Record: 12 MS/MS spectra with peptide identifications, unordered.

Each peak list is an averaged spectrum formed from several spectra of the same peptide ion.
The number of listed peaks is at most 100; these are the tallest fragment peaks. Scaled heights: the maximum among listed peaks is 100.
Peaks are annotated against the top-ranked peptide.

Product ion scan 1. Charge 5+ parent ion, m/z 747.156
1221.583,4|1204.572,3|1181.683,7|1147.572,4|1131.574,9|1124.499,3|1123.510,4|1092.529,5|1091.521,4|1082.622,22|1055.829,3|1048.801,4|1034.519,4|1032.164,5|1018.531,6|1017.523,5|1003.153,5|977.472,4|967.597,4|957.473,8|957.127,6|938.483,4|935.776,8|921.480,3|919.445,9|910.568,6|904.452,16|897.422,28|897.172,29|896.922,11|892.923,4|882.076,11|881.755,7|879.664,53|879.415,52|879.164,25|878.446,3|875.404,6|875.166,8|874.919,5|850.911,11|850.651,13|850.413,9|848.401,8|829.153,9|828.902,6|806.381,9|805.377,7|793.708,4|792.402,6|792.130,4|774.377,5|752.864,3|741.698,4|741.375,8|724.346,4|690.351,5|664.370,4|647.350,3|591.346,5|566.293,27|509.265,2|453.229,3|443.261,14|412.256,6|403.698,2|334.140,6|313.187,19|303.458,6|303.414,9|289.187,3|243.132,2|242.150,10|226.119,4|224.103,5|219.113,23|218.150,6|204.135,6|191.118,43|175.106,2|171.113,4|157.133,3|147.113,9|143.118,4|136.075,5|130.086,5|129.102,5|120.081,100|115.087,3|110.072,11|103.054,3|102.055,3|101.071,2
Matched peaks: 101.071 -> Imm-Q; 102.055 -> Imm-E; 110.072 -> Imm-H; 120.081 -> Imm-F; 129.102 -> y1-H2O; 130.086 -> y1-NH3; 136.075 -> Imm-Y; 147.113 -> y1; 191.118 -> a2; 218.150 -> y2; 219.113 -> b2; 334.140 -> b3; 443.261 -> y4; 566.293 -> y12^2+; 647.350 -> y6; 690.351 -> y14-NH3^2+; 793.708 -> y22^3+; 881.755 -> y24^3+; 882.076 -> y24^3+ isotope; 896.922 -> y17-NH3^2+; 919.445 -> y25^3+; 957.127 -> y26^3+; 957.473 -> y26^3+ isotope; 1034.519 -> y11; 1131.574 -> y12
Top hit: FADSFASHLLTYGGEYYRQEQHPGGATTGFPQAK - 90%
PTMs: none | Elemental formula: C169H239N45O52 | Share of listed intensity explained: 38%

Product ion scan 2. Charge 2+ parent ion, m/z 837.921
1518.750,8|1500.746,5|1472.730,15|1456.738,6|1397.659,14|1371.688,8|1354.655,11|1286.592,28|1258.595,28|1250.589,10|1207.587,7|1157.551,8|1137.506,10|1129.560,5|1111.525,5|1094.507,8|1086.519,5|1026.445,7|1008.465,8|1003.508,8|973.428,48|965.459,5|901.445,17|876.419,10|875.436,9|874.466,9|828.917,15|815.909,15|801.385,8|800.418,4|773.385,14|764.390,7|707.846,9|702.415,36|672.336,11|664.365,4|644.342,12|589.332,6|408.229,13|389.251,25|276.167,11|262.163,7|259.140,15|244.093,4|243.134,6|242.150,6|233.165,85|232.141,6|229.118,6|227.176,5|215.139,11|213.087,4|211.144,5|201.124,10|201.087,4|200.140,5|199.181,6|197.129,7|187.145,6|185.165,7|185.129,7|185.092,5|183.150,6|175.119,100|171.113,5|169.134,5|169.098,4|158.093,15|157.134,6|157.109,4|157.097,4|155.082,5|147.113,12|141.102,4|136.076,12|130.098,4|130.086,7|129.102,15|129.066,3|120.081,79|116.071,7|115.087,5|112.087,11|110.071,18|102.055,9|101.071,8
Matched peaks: 102.055 -> Imm-E; 112.087 -> Imm-R-NH3; 120.081 -> Imm-F; 157.109 -> y1-H2O; 157.134 -> int(IA-CO); 158.093 -> y1-NH3; 175.119 -> y1; 185.129 -> int(IA); 187.145 -> int(IT-CO); 197.129 -> int(IT-H2O); 201.087 -> int(AE); 201.124 -> int(DI-CO); 215.139 -> int(IT); 229.118 -> int(DI); 233.165 -> a2; 243.134 -> int(EI); 259.140 -> y2-NH3; 276.167 -> y2; 389.251 -> y3; 408.229 -> b3; 589.332 -> y5; 644.342 -> a5; 672.336 -> b5; 702.415 -> y6; 707.846 -> y12^2+; 764.390 -> y13^2+; 773.385 -> a6; 800.418 -> y7-NH3; 801.385 -> b6; 828.917 -> precursor-H2O^2+; 874.466 -> y8; 973.428 -> b8; 1003.508 -> y9; 1086.519 -> b9; 1129.560 -> a10; 1137.506 -> y10-NH3; 1157.551 -> b10; 1250.589 -> y11-NH3; 1258.595 -> a11; 1286.592 -> b11; 1397.659 -> y12-NH3
Top hit: FIFLEEGDIAEITR with a sodium ion in place of a proton (+21.982 Da) (unlocalised) - 99%
Source protein: Glutamine--fructose-6-phosphate aminotransferase [isomerizing] (glmS, P17169) | Protein's organism: Escherichia coli

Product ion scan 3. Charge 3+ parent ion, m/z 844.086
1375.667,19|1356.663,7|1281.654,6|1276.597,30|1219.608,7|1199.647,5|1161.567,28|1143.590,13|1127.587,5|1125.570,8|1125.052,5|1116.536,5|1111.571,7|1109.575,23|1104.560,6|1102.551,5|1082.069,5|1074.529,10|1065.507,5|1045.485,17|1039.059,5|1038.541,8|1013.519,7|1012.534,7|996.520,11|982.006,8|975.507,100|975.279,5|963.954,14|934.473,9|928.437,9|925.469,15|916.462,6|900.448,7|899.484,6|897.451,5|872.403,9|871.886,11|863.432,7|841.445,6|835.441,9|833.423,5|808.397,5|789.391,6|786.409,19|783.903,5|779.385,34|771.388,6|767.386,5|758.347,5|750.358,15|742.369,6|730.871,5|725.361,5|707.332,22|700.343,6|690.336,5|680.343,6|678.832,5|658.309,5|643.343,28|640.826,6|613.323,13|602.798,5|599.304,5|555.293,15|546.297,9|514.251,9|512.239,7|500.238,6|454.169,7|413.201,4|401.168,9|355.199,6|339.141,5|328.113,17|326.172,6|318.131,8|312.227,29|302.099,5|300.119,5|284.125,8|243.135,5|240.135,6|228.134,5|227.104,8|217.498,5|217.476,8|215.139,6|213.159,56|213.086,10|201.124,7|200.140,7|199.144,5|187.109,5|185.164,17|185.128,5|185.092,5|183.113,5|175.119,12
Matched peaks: 175.119 -> y1; 284.125 -> b6^2+; 454.169 -> b5; 546.297 -> y5; 640.826 -> y11^2+; 680.343 -> b7; 808.397 -> b9; 897.451 -> y16^2+; 925.469 -> y8; 996.520 -> y9; 1039.059 -> y19^2+; 1125.570 -> y10-H2O; 1143.590 -> y10
Top hit: GGDHSILGAQ[+0.9840]DVVHFAELHGLNSR - 90%
PTMs: deamidation on Q10 | Elemental formula: C109H168N34O36 | Share of listed intensity explained: 10% | Source protein: Bifunctional uridylyltransferase/uridylyl-removing enzyme (glnD, P27249) | Protein's organism: Escherichia coli

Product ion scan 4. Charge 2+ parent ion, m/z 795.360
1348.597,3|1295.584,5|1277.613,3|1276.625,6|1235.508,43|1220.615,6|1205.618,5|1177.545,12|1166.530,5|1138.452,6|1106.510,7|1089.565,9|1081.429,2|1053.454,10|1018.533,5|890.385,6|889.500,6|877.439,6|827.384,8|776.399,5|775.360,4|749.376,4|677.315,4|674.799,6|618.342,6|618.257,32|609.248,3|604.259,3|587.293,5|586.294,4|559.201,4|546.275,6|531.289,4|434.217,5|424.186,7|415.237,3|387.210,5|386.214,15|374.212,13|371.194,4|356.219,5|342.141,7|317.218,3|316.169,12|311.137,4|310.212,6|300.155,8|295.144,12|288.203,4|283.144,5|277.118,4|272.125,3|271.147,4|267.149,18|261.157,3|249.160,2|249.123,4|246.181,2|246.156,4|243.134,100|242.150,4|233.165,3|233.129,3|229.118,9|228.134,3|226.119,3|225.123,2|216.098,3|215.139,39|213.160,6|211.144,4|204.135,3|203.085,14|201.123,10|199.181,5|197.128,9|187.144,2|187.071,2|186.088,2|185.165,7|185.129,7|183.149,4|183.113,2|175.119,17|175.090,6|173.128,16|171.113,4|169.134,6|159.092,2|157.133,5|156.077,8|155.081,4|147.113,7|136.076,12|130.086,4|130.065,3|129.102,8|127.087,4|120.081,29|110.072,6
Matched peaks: 120.081 -> Imm-F; 136.076 -> Imm-Y; 175.119 -> y1; 267.149 -> a2; 288.203 -> y2; 295.144 -> b2; 424.186 -> b3; 531.289 -> y4; 775.360 -> y6; 890.385 -> y7; 1053.454 -> y8; 1166.530 -> y9; 1295.584 -> y10
Top hit: FFELYDEN[+0.9840]NELR - 90%; FFELYDENN[+0.9840]ELR - 10%
Positional isomers that this scan does not fully resolve.
PTMs: deamidation on N8 | Elemental formula: C72H100N16O25 | Share of listed intensity explained: 17% | Source protein: Oligopeptidase A (prlC, P27298) | Protein's organism: Escherichia coli

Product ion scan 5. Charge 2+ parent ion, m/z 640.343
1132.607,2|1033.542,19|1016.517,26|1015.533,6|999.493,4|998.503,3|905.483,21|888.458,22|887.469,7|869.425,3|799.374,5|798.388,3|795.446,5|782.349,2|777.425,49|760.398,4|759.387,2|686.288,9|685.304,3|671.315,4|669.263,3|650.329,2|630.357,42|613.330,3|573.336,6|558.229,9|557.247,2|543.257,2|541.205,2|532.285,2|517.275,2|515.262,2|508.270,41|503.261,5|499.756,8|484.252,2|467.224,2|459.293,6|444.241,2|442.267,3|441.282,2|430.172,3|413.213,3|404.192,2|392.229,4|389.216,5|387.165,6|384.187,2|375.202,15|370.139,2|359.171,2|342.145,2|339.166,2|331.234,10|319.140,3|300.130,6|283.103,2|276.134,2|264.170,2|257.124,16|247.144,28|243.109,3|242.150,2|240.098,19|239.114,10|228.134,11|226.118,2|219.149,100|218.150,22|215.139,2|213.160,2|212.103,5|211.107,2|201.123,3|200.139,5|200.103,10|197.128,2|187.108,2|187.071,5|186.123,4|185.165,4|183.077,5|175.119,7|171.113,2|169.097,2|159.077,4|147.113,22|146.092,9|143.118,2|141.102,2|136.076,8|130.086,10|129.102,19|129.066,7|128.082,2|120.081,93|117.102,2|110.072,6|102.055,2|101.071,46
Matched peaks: 101.071 -> Imm-Q; 120.081 -> Imm-F; 129.102 -> y1-H2O; 130.086 -> y1-NH3; 147.113 -> y1; 200.139 -> y2-H2O; 201.123 -> y2-NH3; 218.150 -> y2; 219.149 -> a2; 228.134 -> int(VQ); 242.150 -> int(QL); 243.109 -> int(NQ); 247.144 -> b2; 257.124 -> int(QQ); 276.134 -> int(QF); 300.130 -> int(GNQ); 319.140 -> int(FGN); 331.234 -> y3; 375.202 -> b3; 389.216 -> y7^2+; 404.192 -> int(QQF); 413.213 -> int(GNQL); 441.282 -> y4-H2O; 442.267 -> y4-NH3; 459.293 -> y4; 503.261 -> b4; 517.275 -> y9^2+; 573.336 -> y5; 613.330 -> y6-NH3; 630.357 -> y6; 650.329 -> b5; 760.398 -> y7-NH3; 777.425 -> y7; 888.458 -> y8-NH3; 905.483 -> y8; 1016.517 -> y9-NH3; 1033.542 -> y9; 1132.607 -> y10
Top hit: FVQQFGNQLAK - 99%
PTMs: none | Elemental formula: C59H90N16O16 | Share of listed intensity explained: 69% | Source protein: Chromosome partition protein MukB (mukB, P22523) | Protein's organism: Escherichia coli

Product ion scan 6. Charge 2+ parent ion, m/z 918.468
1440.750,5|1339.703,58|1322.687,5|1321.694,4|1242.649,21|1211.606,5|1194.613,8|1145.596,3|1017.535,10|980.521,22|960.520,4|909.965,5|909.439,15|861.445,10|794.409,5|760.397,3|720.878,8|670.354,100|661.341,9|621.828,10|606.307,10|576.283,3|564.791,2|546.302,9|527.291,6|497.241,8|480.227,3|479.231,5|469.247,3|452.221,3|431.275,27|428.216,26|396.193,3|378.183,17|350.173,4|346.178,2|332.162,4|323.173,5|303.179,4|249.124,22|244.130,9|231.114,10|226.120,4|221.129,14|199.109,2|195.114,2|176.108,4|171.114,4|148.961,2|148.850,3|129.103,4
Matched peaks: 129.103 -> y1-H2O; 171.114 -> int(TP-CO); 195.114 -> int(PP); 199.109 -> int(TP); 221.129 -> a2; 226.120 -> int(PQ); 231.114 -> b2-H2O; 249.124 -> b2; 323.173 -> int(PPQ); 332.162 -> int(TFT-H2O); 346.178 -> int(FTP); 350.173 -> int(TFT); 378.183 -> b3-H2O; 396.193 -> b3; 431.275 -> y3; 469.247 -> a4; 479.231 -> b4-H2O; 480.227 -> b4-H2O isotope; 497.241 -> b4; 546.302 -> y4; 564.791 -> y10-NH3^2+; 576.283 -> b5-H2O; 621.828 -> y11^2+; 670.354 -> y12^2+; 720.878 -> y13^2+; 760.397 -> y6; 794.409 -> y14^2+; 861.445 -> y7; 909.965 -> precursor-NH3^2+; 960.520 -> y8; 1017.535 -> y9; 1145.596 -> y10; 1242.649 -> y11; 1321.694 -> y12-H2O; 1322.687 -> y12-NH3; 1339.703 -> y12; 1440.750 -> y13
Top hit: FTFTPPQGVTVDDQRK - 99%
PTMs: none | Elemental formula: C82H126N22O26 | Share of listed intensity explained: 77% | Source protein: Outer-membrane lipoprotein carrier protein (lolA, P61316) | Protein's organism: Escherichia coli

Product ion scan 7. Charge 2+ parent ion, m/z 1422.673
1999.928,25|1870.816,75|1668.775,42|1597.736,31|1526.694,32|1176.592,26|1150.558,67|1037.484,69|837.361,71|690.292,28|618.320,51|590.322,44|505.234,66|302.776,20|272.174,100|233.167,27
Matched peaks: 233.167 -> a2; 272.174 -> y2; 505.234 -> b4; 590.322 -> a5; 618.320 -> b5; 690.292 -> y5; 837.361 -> y6; 1037.484 -> y8; 1150.558 -> y9; 1176.592 -> b10; 1526.694 -> y12; 1597.736 -> y13; 1668.775 -> y14; 1870.816 -> y16
Top hit: FIEDLLDKSDAANFDITVFC[+57.0215]EEPR - 90%
PTMs: carbamidomethylation on C20 | Elemental formula: C126H190N30O43S | Share of listed intensity explained: 94% | Source protein: Nitrite reductase (NADH) large subunit (nirB, P08201) | Protein's organism: Escherichia coli

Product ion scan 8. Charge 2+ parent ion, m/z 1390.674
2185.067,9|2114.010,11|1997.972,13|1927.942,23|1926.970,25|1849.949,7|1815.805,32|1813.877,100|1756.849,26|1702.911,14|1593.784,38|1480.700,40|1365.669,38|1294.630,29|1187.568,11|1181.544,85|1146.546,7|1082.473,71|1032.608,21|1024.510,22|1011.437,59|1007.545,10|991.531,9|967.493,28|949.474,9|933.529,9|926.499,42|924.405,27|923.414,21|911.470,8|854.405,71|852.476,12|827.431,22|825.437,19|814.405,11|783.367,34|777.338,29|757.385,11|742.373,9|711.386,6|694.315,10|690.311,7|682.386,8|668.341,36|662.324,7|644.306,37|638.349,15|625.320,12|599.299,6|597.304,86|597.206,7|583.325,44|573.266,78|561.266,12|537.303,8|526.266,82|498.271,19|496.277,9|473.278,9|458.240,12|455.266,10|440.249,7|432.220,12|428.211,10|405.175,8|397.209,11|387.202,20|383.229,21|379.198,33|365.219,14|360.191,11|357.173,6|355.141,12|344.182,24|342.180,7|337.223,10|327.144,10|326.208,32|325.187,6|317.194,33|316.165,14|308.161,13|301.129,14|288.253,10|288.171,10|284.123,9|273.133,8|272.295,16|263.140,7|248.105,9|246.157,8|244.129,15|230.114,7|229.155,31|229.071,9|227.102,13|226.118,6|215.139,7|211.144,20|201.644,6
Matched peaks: 246.157 -> y2; 308.161 -> b3; 316.165 -> int(PAF); 317.194 -> y3; 357.173 -> int(DAIG); 379.198 -> b4; 387.202 -> int(PAFA); 405.175 -> int(FAAD); 432.220 -> y4; 458.240 -> int(PAFAA); 498.271 -> a5; 526.266 -> b5; 561.266 -> y5; 573.266 -> int(PAFAAD); 597.304 -> b6; 668.341 -> b7; 690.311 -> y6; 777.338 -> y7; 783.367 -> b8; 854.405 -> b9; 924.405 -> y8; 949.474 -> b10-H2O; 967.493 -> b10; 1011.437 -> y9; 1024.510 -> b11; 1082.473 -> y10; 1181.544 -> y11; 1187.568 -> b12; 1294.630 -> y12; 1365.669 -> y13; 1480.700 -> y14; 1593.784 -> y15; 1756.849 -> y16; 1813.877 -> y17; 1926.970 -> y18; 1927.942 -> y18 isotope; 1997.972 -> y19
Top hit: E[-18.0106]VPAFAADAIGYLDAIVASFSEEDAAR - 99%
PTMs: cyclisation to pyroglutamate on E1 | Elemental formula: C125H186N30O42 | Share of listed intensity explained: 60% | Source protein: Adenylosuccinate lyase (purB, P0AB89) | Protein's organism: Escherichia coli

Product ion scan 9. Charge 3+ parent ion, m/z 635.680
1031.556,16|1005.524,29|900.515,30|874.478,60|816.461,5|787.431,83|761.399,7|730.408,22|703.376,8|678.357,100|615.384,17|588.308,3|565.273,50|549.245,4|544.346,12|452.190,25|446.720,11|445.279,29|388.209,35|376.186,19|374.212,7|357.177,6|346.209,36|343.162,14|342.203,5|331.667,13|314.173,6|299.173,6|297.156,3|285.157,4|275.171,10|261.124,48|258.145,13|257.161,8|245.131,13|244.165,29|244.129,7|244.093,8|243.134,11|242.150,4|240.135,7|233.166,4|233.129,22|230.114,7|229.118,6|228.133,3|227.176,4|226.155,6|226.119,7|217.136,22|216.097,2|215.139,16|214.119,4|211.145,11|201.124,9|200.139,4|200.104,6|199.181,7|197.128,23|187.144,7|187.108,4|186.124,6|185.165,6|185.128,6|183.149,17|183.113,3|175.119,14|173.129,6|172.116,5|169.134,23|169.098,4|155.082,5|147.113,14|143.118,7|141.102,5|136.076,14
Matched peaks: 147.113 -> y1; 169.134 -> int(PV-CO); 183.149 -> int(IP-CO); 185.128 -> int(AI); 197.128 -> int(PV); 199.181 -> int(II-CO); 200.104 -> int(AQ); 211.145 -> int(IP); 216.097 -> a3; 217.136 -> int(ML-CO); 227.176 -> int(II); 244.093 -> b3; 245.131 -> int(ML); 257.161 -> y2-H2O; 258.145 -> y2-NH3; 275.171 -> y2; 299.173 -> int(VAQ); 343.162 -> int(GDAV); 346.209 -> y3; 357.177 -> int(LGDA); 388.209 -> b8^2+; 445.279 -> y4; 452.190 -> b5; 544.346 -> y5; 565.273 -> b6; 615.384 -> y6; 678.357 -> b7; 730.408 -> y7; 787.431 -> y8; 874.478 -> b9; 900.515 -> y9; 1005.524 -> b10; 1031.556 -> y10
Top hit: GADHAIIPVMLGDAVVAQK - 99%
PTMs: none | Elemental formula: C84H141N23O25S | Share of listed intensity explained: 67% | Source protein: 2-amino-3-ketobutyrate coenzyme A ligase (kbl, P0AB77) | Protein's organism: Escherichia coli

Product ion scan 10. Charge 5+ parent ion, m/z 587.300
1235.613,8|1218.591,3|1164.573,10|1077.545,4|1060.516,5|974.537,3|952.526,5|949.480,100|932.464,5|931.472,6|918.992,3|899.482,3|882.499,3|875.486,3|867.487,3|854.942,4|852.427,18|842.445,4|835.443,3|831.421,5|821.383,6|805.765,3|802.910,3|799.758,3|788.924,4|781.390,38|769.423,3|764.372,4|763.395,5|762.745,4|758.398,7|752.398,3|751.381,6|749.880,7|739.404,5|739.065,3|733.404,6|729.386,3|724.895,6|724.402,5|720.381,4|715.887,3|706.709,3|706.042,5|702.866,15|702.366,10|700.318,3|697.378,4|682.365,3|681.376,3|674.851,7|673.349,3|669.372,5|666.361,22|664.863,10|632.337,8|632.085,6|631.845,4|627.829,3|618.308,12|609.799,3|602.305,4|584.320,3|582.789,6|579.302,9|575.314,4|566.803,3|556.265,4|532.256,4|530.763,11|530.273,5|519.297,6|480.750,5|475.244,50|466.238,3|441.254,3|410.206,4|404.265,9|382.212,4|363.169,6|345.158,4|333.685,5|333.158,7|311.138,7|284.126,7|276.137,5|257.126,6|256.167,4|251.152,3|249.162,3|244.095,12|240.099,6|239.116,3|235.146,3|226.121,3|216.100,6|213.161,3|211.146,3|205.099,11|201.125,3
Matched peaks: 205.099 -> int(GF); 213.161 -> int(VL); 216.100 -> a3; 226.121 -> int(QP); 244.095 -> b3; 257.126 -> int(QQ); 276.137 -> int(FQ); 284.126 -> int(PAD); 333.158 -> int(GFQ); 333.685 -> y5^2+; 404.265 -> y3; 466.238 -> y8-H2O^2+; 475.244 -> y8^2+; 519.297 -> y4; 530.273 -> y9-H2O^2+; 530.763 -> y9-NH3^2+; 582.789 -> y10^2+; 609.799 -> y11-NH3^2+; 618.308 -> y11^2+; 666.361 -> y5; 674.851 -> y12^2+; 682.365 -> y18^3+; 706.042 -> y19^3+; 739.065 -> y20^3+; 739.404 -> y20^3+ isotope; 762.745 -> y21^3+; 781.390 -> y6; 852.427 -> y7; 854.942 -> y15^2+; 918.992 -> y16^2+; 931.472 -> y8-H2O; 932.464 -> y8-H2O isotope; 949.480 -> y8; 1060.516 -> y9-NH3; 1077.545 -> y9; 1164.573 -> y10; 1218.591 -> y11-NH3; 1235.613 -> y11
Top hit: GEGFQQAVAAHKFNVLASQPADFDRTK - 99%
PTMs: none | Elemental formula: C130H198N38O40 | Share of listed intensity explained: 60%

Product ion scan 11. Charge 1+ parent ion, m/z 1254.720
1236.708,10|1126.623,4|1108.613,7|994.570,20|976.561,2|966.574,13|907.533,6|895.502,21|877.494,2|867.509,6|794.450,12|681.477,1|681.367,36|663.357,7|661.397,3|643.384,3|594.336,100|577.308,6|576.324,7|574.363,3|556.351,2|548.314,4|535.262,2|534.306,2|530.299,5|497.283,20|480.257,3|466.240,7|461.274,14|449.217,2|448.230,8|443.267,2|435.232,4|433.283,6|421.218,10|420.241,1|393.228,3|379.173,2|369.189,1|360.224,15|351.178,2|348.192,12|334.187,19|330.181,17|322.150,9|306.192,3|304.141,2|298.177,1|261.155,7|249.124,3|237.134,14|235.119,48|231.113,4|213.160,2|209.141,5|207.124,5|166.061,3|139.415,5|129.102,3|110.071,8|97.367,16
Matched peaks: 110.071 -> Imm-H; 129.102 -> y1-H2O; 207.124 -> int(PH-CO); 209.141 -> int(HV-CO); 213.160 -> int(VL); 235.119 -> int(PH); 237.134 -> int(HV); 249.124 -> b2; 261.155 -> y2; 298.177 -> int(ISP); 304.141 -> int(SPH-H2O); 322.150 -> int(SPH); 334.187 -> int(PHV); 348.192 -> b3; 351.178 -> int(HVN); 360.224 -> y3; 421.218 -> int(SPHV); 433.283 -> a4; 435.232 -> int(ISPH); 448.230 -> int(PHVN); 461.274 -> b4; 497.283 -> y4; 556.351 -> b5-H2O; 574.363 -> b5; 577.308 -> y5-NH3; 594.336 -> y5; 643.384 -> b6-H2O; 661.397 -> b6; 663.357 -> y6-H2O; 681.367 -> y6; 794.450 -> y7; 867.509 -> a8; 877.494 -> b8-H2O; 895.502 -> b8; 907.533 -> y8; 966.574 -> a9; 976.561 -> b9-H2O; 994.570 -> b9; 1108.613 -> b10; 1236.708 -> precursor-H2O
Top hit: FTVLISPHVNK - 99%
PTMs: none | Elemental formula: C59H95N15O15 | Share of listed intensity explained: 84% | Source protein: Small ribosomal subunit protein uS10 (rpsJ, P0A7R5) | Protein's organism: Escherichia coli

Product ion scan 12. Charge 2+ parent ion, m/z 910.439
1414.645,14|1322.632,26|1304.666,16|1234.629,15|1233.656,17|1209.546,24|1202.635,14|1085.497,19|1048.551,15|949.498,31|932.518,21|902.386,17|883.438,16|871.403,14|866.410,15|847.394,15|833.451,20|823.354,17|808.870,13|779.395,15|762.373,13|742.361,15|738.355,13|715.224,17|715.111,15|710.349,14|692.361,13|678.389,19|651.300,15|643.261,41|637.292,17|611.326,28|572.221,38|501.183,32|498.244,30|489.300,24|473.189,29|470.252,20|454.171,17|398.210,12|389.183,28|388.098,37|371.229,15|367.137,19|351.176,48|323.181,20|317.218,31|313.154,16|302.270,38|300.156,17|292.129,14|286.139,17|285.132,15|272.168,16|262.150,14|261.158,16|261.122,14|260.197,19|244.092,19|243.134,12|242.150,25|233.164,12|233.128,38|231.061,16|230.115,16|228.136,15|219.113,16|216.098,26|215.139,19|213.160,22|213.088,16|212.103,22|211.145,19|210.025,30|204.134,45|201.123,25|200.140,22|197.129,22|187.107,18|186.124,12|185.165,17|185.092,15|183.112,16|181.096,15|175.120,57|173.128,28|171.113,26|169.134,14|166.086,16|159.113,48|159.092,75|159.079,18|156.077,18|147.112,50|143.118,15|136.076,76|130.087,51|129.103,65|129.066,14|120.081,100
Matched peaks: 120.081 -> Imm-F; 129.103 -> y1-H2O; 130.087 -> y1-NH3; 147.112 -> y1; 186.124 -> a3; 187.107 -> y2-NH3; 204.134 -> y2; 242.150 -> int(ALG); 317.218 -> y3; 323.181 -> a4; 351.176 -> b4; 371.229 -> y4-NH3; 470.252 -> a5; 489.300 -> y5; 498.244 -> b5; 611.326 -> b6; 742.361 -> b7; 808.870 -> b15^2+; 871.403 -> b8; 1085.497 -> b10; 1209.546 -> y11; 1322.632 -> y12
Top hit: GGVHFLMEVDMDTALGK - 99%
PTMs: none | Elemental formula: C79H126N20O25S2 | Share of listed intensity explained: 29% | Source protein: Protein translocase subunit SecD (secD, P0AG90) | Protein's organism: Escherichia coli

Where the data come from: Organism(s): Escherichia coli. Fragmentation was done with HCD.